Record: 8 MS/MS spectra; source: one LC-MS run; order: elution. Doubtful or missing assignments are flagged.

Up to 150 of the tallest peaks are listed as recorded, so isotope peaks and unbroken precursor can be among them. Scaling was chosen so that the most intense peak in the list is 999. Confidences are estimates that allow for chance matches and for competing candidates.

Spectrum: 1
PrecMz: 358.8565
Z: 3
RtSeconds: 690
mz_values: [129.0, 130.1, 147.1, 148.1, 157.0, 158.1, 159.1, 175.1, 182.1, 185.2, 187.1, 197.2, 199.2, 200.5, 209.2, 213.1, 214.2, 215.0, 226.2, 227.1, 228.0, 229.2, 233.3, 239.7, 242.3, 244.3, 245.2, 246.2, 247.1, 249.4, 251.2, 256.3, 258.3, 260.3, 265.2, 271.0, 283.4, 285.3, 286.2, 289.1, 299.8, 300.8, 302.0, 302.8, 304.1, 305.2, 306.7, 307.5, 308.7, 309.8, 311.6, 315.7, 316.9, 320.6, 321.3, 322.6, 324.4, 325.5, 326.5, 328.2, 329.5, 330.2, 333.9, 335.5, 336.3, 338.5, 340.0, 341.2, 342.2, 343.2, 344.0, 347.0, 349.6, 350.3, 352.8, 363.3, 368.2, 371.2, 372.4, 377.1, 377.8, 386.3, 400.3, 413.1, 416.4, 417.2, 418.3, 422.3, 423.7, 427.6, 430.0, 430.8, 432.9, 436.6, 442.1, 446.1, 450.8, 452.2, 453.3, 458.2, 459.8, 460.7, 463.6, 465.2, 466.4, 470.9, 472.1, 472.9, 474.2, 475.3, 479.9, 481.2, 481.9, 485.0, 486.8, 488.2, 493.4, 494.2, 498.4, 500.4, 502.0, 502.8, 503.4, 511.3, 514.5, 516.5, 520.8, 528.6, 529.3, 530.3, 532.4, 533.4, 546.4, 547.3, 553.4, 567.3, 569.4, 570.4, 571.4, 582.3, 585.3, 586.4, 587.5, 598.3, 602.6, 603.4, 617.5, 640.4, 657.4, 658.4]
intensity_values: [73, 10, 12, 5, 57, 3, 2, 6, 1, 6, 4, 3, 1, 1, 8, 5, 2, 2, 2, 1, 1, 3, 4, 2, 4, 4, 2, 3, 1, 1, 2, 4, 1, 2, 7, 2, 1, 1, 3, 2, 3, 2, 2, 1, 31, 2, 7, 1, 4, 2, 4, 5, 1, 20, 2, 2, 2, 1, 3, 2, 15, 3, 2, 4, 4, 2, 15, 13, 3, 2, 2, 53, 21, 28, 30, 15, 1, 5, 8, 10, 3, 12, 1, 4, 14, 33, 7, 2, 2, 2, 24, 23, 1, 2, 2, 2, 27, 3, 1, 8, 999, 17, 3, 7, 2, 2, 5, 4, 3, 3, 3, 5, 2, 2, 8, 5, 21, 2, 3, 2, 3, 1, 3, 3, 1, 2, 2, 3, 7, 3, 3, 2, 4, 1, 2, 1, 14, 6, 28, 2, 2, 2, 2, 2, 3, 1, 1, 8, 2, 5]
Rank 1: GVSREEIQ[Deamidated]R
Est. probability: 0.99
Competing matches: none
Modified residues: deamidation on Q8; Calculated monoisotopic mass: 1073.5465 Da; Error: +1.1 ppm; Source protein: Elongation factor Tu (tuf, P33166); Position in protein: 283-291; Stretches of unproven order: G1-V2, S3-E6, Q8-R9
Ions assigned: 129.0: a2, 304.1: y2, 352.8: parent-18^3, 417.2: y3, 418.3: y3 13C, 459.8: y7^2

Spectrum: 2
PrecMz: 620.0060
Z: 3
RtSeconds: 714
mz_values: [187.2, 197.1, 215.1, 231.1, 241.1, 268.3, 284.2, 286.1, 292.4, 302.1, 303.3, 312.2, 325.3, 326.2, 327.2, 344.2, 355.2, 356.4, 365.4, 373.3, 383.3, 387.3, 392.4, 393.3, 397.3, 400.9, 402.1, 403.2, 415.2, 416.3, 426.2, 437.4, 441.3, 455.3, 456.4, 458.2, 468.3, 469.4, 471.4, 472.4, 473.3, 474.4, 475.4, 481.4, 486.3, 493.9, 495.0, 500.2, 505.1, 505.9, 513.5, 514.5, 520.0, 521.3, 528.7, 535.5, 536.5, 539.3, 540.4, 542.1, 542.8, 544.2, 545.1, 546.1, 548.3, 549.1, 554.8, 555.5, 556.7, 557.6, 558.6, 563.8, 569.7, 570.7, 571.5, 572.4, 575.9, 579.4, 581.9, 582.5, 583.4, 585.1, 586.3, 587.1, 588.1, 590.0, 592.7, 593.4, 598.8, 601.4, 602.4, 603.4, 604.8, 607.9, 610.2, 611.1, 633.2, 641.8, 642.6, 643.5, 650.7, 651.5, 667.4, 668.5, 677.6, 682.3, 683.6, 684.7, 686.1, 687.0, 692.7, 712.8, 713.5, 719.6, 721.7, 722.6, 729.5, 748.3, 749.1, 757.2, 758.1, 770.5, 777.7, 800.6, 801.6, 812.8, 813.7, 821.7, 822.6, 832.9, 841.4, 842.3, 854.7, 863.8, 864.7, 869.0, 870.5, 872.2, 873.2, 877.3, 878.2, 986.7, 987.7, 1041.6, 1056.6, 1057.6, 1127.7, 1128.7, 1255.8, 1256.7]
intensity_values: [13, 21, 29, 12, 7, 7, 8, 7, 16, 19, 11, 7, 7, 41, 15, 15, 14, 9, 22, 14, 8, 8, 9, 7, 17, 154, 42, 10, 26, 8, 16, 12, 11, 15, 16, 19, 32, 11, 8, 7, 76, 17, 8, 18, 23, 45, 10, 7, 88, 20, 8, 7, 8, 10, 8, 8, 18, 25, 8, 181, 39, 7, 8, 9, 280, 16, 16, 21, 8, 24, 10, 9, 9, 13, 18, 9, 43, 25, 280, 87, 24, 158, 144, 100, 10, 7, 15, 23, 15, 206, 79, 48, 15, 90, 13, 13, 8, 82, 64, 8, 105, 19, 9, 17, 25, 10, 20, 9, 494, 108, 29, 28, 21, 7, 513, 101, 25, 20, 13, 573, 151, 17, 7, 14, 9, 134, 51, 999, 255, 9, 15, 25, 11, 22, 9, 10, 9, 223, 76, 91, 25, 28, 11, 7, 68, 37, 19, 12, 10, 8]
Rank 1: LTEAAAQGKGEAKQAVQR at M+2
Est. probability: 0.99
Competing matches: none
Modified residues: none; Calculated monoisotopic mass: 1854.9912 Da; Source protein: Uncharacterized protein YpgR (ypgR, P54169); Position in protein: 188-205; Stretches of unproven order: Q7-K9, G10-E11, A15-R18
Ions assigned: 197.1: b2-18, 215.1: b2, 326.2: b3-18, 365.4: y6^2, 400.9: y7^2, 415.2: b4, 416.3: b4 13C, 468.3: b5-18, 469.4: b5-18 13C, 473.3: y4, 474.4: y4 13C, 486.3: b5, 493.9: y9^2, 505.1: y15^3, 539.3: b6-18, 540.4: b6-18 13C, 542.1: y16-18^3, 548.3: y16^3, 581.9: y17^3, 601.4: y5, 602.4: y5 13C, 641.8: y12-18^2 or y12-17^2, 650.7: y12^2, 686.1: y13^2, 692.7: b14^2, 721.7: y14^2, 729.5: y6, 757.2: y15^2, 812.8: y16-18^2 or y16-17^2, 821.7: y16^2, 872.2: y17^2, 986.7: y9, 987.7: y9 13C, 1056.6: b11, 1057.6: b11 13C

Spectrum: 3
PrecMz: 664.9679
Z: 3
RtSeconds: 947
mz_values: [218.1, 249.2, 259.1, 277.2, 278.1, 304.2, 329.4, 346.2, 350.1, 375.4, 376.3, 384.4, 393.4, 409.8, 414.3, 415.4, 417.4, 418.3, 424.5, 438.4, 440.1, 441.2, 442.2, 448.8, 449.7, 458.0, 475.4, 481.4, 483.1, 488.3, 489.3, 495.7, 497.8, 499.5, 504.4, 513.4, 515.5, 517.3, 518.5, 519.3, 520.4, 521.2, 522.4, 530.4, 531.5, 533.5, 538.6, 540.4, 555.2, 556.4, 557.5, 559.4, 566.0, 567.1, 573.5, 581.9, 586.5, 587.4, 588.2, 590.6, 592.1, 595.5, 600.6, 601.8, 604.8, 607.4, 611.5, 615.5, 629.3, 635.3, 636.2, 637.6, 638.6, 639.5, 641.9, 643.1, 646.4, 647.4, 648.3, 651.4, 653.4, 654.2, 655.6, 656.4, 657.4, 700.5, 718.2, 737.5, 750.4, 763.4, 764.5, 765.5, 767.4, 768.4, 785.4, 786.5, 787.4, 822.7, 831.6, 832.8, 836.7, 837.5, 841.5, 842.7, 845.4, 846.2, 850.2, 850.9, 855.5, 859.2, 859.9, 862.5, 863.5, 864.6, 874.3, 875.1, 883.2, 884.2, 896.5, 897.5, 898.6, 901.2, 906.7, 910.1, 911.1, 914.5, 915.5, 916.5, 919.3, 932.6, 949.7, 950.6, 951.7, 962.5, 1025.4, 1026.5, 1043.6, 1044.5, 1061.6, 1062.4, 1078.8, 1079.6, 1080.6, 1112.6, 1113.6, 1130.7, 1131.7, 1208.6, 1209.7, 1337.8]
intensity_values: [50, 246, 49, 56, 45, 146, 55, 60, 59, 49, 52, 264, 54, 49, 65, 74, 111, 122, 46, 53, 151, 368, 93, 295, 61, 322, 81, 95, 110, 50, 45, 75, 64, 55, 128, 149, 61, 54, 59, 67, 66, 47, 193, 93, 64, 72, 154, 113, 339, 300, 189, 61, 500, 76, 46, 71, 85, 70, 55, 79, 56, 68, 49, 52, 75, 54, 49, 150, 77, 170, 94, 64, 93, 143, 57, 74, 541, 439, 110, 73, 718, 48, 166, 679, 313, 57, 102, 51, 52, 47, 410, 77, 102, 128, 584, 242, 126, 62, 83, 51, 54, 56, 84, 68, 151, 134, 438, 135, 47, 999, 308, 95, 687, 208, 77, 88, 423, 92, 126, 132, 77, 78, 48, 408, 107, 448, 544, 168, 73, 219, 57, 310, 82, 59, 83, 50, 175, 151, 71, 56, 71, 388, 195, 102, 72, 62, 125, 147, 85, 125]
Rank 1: YISRDQ[Deamidated]VSEEETNHER
Est. probability: 0.98
Competing matches: none
Modified residues: deamidation on Q6; Calculated monoisotopic mass: 1991.8821 Da; Error: -0.1 ppm; Source protein: Elongation factor Ts (tsf, P80700); Position in protein: 191-206; Stretches of unproven order: S3-R4
Ions assigned: 249.2: a2, 277.2: b2, 304.2: y2, 441.2: y3, 442.2: y3 13C, 458.0: y7^2, 522.4: y8^2, 540.4: b9^2, 555.2: y4, 566.0: y9^2, 615.5: y10^2, 635.3: b5, 656.4: y5, 657.4: y5 13C, 737.5: y12^2, 764.5: b6, 765.5: b6 13C, 767.4: y6-18, 785.4: y6, 786.5: y6 13C, 845.4: b14^2 or b7-18, 859.2: y14^2, 863.5: b7, 864.6: b7 13C, 896.5: y7-18, 910.1: b15^2, 914.5: y7, 915.5: y15^2, 950.6: b8, 951.7: b8 13C, 1025.4: y8-18, 1026.5: y8-18 13C, 1043.6: y8, 1079.6: b9, 1080.6: b9 13C, 1130.7: y9, 1208.6: b10, 1209.7: b10 13C, 1337.8: b11

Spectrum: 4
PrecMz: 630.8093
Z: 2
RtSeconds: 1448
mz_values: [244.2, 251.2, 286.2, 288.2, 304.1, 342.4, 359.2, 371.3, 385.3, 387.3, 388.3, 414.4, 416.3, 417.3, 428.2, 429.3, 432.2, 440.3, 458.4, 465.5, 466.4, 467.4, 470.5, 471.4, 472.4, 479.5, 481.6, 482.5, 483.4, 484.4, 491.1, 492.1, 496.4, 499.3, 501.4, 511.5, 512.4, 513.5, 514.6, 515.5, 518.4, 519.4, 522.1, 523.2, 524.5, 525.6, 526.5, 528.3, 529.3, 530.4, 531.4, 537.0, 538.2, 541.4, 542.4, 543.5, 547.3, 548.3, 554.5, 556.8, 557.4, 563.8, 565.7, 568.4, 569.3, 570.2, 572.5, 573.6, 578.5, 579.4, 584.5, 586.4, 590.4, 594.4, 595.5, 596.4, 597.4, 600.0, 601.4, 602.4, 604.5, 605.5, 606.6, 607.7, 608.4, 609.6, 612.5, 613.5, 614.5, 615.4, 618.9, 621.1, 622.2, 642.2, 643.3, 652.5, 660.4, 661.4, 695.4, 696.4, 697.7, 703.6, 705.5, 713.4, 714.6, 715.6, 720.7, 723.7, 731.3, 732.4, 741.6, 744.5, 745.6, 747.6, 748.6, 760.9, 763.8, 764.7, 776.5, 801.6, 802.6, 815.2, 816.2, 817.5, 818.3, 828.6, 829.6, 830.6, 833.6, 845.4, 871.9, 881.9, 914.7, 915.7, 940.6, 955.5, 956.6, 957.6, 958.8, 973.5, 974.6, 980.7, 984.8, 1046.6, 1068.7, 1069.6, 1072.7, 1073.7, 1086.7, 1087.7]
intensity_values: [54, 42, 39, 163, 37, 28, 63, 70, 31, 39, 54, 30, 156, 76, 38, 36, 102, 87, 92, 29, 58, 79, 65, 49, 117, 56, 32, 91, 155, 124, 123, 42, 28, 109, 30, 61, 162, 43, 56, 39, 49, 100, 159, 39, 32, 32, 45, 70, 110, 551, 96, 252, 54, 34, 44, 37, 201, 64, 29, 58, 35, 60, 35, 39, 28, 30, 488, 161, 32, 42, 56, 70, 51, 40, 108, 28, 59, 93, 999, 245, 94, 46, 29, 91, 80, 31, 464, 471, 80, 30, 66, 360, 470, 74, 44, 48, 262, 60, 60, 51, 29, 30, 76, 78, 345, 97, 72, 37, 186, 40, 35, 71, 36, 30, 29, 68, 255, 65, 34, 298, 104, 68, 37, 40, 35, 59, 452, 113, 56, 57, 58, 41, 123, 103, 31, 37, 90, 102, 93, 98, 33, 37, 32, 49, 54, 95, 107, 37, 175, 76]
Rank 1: STDQDIANQIR
Est. probability: 0.99
Competing matches: none
Modified residues: none; Calculated monoisotopic mass: 1259.6106 Da; Error: -5.2 ppm; Source protein: Protein YukE (yukE, C0SP85); Position in protein: 86-96; Stretches of unproven order: S1-T2
Ions assigned: 286.2: b3-18, 288.2: y2, 304.1: b3, 416.3: y3, 432.2: b4, 512.4: y4-18, 513.5: y4-18 13C, 529.3: b5-18, 530.4: y4, 531.4: y4 13C, 537.0: y9^2, 547.3: b5, 548.3: b5 13C, 601.4: y5, 602.4: y5 13C, 622.2: parent-18^2, 660.4: b6, 661.4: b6 13C, 713.4: b7-18, 714.6: y6, 715.6: y6 13C, 731.3: b7, 732.4: b7 13C, 829.6: y7, 830.6: y7 13C, 845.4: b8, 957.6: y8, 973.5: b9, 974.6: b9 13C, 1069.6: b10-17, 1072.7: y9, 1073.7: y9 13C, 1086.7: b10, 1087.7: b10 13C

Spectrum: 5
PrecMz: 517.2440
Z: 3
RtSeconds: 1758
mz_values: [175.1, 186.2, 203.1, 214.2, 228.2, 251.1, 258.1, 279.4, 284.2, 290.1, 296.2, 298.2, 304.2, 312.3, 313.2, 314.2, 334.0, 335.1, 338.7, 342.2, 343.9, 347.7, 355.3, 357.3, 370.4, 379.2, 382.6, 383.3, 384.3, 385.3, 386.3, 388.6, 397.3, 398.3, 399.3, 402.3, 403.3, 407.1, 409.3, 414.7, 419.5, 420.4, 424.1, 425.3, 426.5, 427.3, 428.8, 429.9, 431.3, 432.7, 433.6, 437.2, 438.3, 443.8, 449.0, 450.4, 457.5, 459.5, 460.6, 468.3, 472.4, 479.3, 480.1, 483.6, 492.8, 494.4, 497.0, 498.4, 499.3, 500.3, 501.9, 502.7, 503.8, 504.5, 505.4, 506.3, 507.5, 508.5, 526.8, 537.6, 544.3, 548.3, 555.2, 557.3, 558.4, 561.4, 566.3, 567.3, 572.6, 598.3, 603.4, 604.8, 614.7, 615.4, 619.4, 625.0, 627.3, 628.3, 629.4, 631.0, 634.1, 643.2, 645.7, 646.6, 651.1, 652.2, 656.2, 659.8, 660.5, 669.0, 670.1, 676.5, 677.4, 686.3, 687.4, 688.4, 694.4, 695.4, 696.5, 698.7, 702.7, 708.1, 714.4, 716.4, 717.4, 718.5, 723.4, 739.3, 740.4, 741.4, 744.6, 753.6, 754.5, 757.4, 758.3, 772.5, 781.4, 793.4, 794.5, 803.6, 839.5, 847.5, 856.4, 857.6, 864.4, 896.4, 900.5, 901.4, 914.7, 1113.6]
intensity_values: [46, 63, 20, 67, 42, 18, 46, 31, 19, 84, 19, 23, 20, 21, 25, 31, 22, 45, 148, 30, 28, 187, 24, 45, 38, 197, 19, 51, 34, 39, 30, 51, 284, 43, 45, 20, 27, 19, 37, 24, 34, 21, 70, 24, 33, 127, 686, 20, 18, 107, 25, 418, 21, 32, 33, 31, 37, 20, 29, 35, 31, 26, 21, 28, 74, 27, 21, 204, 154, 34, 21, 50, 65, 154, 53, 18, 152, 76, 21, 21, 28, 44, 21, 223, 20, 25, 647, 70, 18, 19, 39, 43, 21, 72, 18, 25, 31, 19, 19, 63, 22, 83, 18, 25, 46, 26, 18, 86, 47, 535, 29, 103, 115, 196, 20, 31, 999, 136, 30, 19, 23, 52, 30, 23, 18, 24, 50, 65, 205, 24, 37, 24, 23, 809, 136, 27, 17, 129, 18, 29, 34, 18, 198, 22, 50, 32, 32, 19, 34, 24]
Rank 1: NVQSDAAAVQEFDR
Est. probability: 0.99
Competing matches: none
Modified residues: none; Calculated monoisotopic mass: 1548.7168 Da; Error: -4.3 ppm; Source protein: Small ribosomal subunit protein bS6 (rpsF, P21468); Position in protein: 64-77; Stretches of unproven order: N1-V2, S4-D5
Ions assigned: 175.1: y1, 186.2: a2, 214.2: b2, 290.1: y2, 342.2: b3, 347.7: y5^2, 379.2: b8^2, 397.3: y6^2, 428.8: b9^2, 432.7: y7^2, 437.2: y3, 438.3: y3 13C, 544.3: b5, 557.3: b11^2, 566.3: y4, 567.3: y4 13C, 615.4: b6, 659.8: y12-18^2, 669.0: y12^2, 677.4: y5-17, 686.3: b7, 687.4: b7 13C, 694.4: y5, 695.4: y5 13C, 740.4: b8-17, 741.4: b8-17 13C, 757.4: b8, 758.3: b8 13C, 793.4: y6, 794.5: y6 13C, 856.4: b9, 857.6: b9 13C, 864.4: y7

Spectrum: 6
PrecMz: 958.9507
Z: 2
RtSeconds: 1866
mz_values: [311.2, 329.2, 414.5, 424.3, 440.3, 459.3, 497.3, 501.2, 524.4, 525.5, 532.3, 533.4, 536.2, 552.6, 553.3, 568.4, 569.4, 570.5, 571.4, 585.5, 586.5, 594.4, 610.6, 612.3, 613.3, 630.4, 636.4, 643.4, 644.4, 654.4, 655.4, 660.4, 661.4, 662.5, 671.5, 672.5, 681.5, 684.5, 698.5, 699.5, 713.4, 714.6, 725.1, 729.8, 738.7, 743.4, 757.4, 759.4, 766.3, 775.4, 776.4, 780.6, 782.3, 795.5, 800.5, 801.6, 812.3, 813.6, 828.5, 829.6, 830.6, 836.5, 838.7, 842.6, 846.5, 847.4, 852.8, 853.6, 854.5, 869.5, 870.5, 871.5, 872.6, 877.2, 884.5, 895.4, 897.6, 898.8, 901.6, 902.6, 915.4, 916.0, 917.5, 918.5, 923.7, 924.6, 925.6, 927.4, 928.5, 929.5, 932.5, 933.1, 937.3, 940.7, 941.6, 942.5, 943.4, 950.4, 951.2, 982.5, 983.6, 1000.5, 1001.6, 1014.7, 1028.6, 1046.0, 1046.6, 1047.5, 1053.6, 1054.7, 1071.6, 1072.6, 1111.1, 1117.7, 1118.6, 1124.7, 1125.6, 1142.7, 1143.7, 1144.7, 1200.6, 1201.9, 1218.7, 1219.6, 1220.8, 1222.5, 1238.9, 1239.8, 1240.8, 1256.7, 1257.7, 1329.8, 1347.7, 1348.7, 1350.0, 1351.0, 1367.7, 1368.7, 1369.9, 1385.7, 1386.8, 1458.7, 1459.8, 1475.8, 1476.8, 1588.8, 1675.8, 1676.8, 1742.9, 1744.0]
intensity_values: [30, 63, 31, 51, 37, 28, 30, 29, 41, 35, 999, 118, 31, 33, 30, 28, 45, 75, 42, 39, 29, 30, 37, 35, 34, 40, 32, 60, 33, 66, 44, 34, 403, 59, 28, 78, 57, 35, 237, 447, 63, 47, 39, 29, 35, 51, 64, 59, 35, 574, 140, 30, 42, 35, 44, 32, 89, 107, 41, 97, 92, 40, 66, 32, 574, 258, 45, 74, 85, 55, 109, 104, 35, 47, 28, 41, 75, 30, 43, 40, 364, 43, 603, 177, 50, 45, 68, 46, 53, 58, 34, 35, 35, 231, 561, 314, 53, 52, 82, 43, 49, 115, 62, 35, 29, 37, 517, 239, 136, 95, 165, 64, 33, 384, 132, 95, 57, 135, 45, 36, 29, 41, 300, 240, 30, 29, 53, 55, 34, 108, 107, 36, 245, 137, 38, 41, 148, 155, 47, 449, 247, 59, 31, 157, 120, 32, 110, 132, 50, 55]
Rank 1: LQSLQETAEAANEPMQ[Deamidated]R
Est. probability: 0.95
Competing matches: none
Modified residues: deamidation on Q16; Calculated monoisotopic mass: 1915.8946 Da; Error: -4.0 ppm; Source protein: Uncharacterized protein YkuJ (ykuJ, O34588); Position in protein: 11-27; Stretches of unproven order: L1-Q2, P14-Q16
Ions assigned: 311.2: b3-18, 329.2: b3, 424.3: b4-18, 532.3: y4, 533.4: y4 13C, 553.3: b5-17, 570.5: b5, 643.4: y5-18, 661.4: y5, 662.5: y5 13C, 671.5: a6, 681.5: b6-18, 699.5: b6, 757.4: y6-18, 775.4: y6, 776.4: y6 13C, 800.5: b7, 828.5: y7-18, 846.5: y7, 847.4: y7 13C, 853.6: b8-18, 854.5: b8-17, 917.5: y8, 918.5: y8 13C, 982.5: b9-18, 983.6: b9-17, 1000.5: b9, 1001.6: b9 13C, 1028.6: y9-18, 1046.6: y9, 1047.5: y9 13C, 1053.6: b10-18, 1054.7: b10-18 13C, 1071.6: b10, 1072.6: b10 13C, 1117.7: y10, 1118.6: y10 13C, 1124.7: b11-18, 1142.7: b11, 1143.7: b11 13C, 1200.6: y11-18, 1218.7: y11, 1219.6: y11 13C, 1239.8: b12-17, 1240.8: b12-17 13C, 1256.7: b12, 1257.7: b12 13C, 1347.7: y12, 1348.7: y12 13C, 1367.7: b13-18, 1368.7: b13-17, 1369.9: b13-17 13C, 1385.7: b13, 1386.8: b13 13C, 1458.7: y13-17, 1459.8: y13-17 13C, 1475.8: y13, 1476.8: y13 13C, 1588.8: y14, 1675.8: y15, 1676.8: y15 13C, 1742.9: b16, 1744.0: b16 13C

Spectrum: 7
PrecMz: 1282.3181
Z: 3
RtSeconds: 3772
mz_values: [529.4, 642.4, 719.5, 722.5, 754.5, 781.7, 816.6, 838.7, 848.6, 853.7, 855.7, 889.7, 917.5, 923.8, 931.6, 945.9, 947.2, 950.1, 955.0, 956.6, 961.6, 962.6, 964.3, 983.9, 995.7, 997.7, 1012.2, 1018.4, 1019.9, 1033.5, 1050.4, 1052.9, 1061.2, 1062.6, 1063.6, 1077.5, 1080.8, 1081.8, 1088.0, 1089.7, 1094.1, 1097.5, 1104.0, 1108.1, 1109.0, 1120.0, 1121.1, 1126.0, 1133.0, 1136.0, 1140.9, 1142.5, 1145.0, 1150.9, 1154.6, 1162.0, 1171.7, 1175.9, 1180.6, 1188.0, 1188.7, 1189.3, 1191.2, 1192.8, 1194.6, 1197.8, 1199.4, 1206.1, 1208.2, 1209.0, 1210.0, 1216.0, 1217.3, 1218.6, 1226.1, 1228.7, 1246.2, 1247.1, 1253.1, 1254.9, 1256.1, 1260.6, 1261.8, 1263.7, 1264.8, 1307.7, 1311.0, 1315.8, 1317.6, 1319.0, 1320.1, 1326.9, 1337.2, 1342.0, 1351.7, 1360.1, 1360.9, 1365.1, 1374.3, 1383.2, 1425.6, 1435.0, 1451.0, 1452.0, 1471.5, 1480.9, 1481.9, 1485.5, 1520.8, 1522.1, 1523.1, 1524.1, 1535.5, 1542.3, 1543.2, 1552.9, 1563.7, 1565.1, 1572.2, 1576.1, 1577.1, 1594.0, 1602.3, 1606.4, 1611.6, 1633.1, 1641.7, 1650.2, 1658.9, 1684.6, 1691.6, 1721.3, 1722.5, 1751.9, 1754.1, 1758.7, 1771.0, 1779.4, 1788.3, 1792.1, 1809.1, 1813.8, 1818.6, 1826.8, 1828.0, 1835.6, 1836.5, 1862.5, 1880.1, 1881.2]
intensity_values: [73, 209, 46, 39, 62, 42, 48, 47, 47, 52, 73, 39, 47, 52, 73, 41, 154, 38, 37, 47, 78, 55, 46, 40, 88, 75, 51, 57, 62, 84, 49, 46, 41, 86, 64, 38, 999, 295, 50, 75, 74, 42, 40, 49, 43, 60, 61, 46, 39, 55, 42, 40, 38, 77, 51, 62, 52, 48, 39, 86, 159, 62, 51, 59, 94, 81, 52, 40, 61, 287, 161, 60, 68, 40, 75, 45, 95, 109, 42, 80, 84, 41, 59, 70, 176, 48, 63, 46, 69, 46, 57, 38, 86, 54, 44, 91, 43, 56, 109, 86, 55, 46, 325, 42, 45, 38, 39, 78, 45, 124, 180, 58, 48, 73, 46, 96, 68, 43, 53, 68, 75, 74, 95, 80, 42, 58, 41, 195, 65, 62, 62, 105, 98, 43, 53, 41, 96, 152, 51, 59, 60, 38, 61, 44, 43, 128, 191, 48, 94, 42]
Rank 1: EMSEFTKNNILSQASQ[Deamidated]AMLAQANQQPQNVLQLLR
Est. probability: 0.35
Competing matches: EMSEFTKNNILSQASQAMLAQANQQPQNVLQLLR at M+1 - 0.20; EMSEFTKNNILSQASQAMLAQ[Deamidated]ANQQPQNVLQLLR - 0.20; EMSEFTKNNILSQ[Deamidated]ASQAMLAQANQQPQNVLQLLR - 0.10; other - 0.15
Source protein: Flagellin (hag, P02968); Position in protein: 271-304
Ions assigned (first sequence): 642.4: y5, 853.7: b7, 983.9: y8, 1080.8: y9, 1194.6: b10, 1209.0: y10, 1210.0: y10 13C, 1337.2: y11, 1383.2: y25^2 or b25^2, 1451.0: y12, 1452.0: y12 13C, 1522.1: y13, 1523.1: b13, 1524.1: b13 13C, 1594.0: b14, 1650.2: y14, 1721.3: y15, 1722.5: y15 13C, 1779.4: b32^2

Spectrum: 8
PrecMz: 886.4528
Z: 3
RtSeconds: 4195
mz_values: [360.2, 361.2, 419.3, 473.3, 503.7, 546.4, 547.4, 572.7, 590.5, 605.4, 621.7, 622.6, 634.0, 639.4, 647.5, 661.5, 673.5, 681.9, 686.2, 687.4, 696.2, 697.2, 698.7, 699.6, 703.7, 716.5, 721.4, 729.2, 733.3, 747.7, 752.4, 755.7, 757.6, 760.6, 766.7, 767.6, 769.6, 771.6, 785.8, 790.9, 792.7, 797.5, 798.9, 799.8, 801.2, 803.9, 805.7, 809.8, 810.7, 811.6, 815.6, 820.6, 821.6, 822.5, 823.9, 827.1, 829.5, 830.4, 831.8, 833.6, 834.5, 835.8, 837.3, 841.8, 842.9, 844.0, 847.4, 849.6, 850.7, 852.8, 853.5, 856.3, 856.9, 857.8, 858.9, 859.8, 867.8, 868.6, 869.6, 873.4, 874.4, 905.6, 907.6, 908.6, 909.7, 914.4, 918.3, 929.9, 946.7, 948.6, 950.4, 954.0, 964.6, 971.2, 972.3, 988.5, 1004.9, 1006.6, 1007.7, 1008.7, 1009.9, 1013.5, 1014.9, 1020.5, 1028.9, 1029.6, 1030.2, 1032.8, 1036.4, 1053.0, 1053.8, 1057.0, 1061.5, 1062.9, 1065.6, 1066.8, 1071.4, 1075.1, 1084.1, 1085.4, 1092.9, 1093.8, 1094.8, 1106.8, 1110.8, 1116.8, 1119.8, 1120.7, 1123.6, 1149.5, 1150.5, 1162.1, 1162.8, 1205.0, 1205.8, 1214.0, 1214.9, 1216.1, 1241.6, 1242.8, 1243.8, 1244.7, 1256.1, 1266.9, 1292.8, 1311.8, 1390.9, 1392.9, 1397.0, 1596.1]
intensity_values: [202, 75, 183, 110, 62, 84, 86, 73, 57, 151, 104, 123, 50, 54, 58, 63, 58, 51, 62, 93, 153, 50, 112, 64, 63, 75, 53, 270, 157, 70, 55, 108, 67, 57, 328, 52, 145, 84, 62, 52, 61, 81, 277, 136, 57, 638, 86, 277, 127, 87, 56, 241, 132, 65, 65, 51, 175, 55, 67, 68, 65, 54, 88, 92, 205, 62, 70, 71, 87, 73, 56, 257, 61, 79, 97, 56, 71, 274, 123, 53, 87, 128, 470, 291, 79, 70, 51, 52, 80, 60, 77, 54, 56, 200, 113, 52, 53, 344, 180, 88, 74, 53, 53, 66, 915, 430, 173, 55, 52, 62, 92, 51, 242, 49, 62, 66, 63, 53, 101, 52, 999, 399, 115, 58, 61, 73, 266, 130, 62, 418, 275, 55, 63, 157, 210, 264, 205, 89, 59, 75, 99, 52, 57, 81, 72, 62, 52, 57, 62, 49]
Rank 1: MVEIKDMVDTVEFLVSSKADMIR at M+1
Est. probability: 0.99
Competing matches: none
Modified residues: none; Calculated monoisotopic mass: 2655.3322 Da; Source protein: Enoyl-[acyl-carrier-protein] reductase [NADPH] FabL (fabL, P71079); Position in protein: 214-236; Stretches of unproven order: T10-V11, S17-K18, A19-D20, M21-R23
Ions assigned: 360.2: b3, 419.3: y3, 473.3: b4, 605.4: y5, 622.6: b11-18^2, 634.0: y11^2, 696.2: b12^2, 698.7: y12^2, 729.2: y19^3, 766.7: y20^3, 769.6: b13^2, 798.9: y14^2, 809.8: y21^3, 820.6: y7, 821.6: y7 13C, 829.5: b7-18, 830.4: b7-18 13C, 842.9: y22^3, 856.3: y15^2, 905.6: y16^2, 907.6: y8, 908.6: y8 13C, 946.7: b8, 971.2: y17^2, 1006.6: y9, 1007.7: y9 13C, 1028.9: y18^2, 1061.5: b9, 1092.9: y19^2, 1119.8: b20^2 or y10, 1149.5: y20^2, 1214.0: y21^2, 1266.9: y11, 1390.9: b12

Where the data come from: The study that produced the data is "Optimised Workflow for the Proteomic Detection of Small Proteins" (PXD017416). Biological source: Bacillus subtilis subsp. subtilis str. 168. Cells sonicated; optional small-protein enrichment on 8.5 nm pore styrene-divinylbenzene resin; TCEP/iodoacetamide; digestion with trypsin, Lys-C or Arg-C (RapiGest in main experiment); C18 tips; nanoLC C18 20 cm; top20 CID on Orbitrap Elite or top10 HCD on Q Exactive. Sample details: strain: 168 trp+; material: cells (intracellular proteins); extract: Arg-C digest; method: LTQ Orbitrap Elite, CID. Protease: trypsin. Frag. method: CID. MS2 resolution: low (0.5 m/z tolerance).